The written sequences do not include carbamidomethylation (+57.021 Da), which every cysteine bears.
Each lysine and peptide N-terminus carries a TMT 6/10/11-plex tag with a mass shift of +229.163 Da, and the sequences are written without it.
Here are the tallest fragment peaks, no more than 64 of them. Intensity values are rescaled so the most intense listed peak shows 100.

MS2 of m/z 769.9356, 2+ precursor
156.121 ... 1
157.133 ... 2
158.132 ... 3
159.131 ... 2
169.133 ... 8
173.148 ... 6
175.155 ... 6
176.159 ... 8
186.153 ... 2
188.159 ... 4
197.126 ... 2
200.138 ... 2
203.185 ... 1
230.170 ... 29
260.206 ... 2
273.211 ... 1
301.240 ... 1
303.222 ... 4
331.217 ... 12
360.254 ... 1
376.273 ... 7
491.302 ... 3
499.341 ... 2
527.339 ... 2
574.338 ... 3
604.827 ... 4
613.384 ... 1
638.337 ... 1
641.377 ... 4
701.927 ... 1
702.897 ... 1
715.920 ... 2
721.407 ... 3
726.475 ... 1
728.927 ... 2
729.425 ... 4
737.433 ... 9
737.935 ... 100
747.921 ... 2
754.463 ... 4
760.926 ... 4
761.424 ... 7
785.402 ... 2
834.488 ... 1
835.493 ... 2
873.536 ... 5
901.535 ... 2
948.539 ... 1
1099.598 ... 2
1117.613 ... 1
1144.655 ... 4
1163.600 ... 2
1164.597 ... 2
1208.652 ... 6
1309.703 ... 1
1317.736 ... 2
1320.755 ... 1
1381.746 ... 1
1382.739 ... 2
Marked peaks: y1 +K (376.27), y2 +D (491.30), y3 +M[+15.9949] (638.34), y4 +F (785.40), y8 (1208.65), y8 2+ (604.83), b1 +T (331.22), b3 +PV (527.34), b4 +N (641.38), b5 +L (754.46), b6 +F (901.54), b8 +M[+15.9949]D (1163.60), y3-CH4SO (574.34), y4-CH4SO (721.41), y5-CH4SO (834.49), y6-CH4SO (948.54), y8-CH4SO (1144.66), b5-NH3 (737.43), b8-CH4SO (1099.60), a1 (303.22), a3 (499.34), a4 (613.38), a6 (873.54), prec-CH4SO 2+ (737.94), prec-H2O 2+ (760.93), prec-NH3 2+ (761.42), cleaved tag (230.17), b8 isotope (1164.60)
First choice: TPVNLFM[+15.9949]DK
Confidence in the match: 99%
Calculated mass: 1537.8580 Da; Precursor error: -0.9 ppm; Precursor neutral mass: 1537.857 Da; Order not fixed by the main ion series: P2-V3

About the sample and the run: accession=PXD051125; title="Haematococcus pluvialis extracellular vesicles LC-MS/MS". The study profiles the proteins of extracellular vesicles isolated from the culture medium of the microalga Haematococcus pluvialis at three growth stages (green vegetative motile, green nonmotile, red nonmotile cyst), grown under high light and sodium acetate stress. Two biological replicates per stage were TMT-labelled, pooled, and fractionated by HPLC before LC-MS/MS. Conditions of this sample: organism: Haematococcus pluvialis; material: extracellular vesicles from culture medium; treatment: high light (350 µmol/m2/s) and sodium acetate (45 mM) stress; extract: exosome protein extraction kit, tryptic peptides; method: TMT labelling, HPLC fractionation, LC-MS/MS. Protein digestion was performed with trypsin.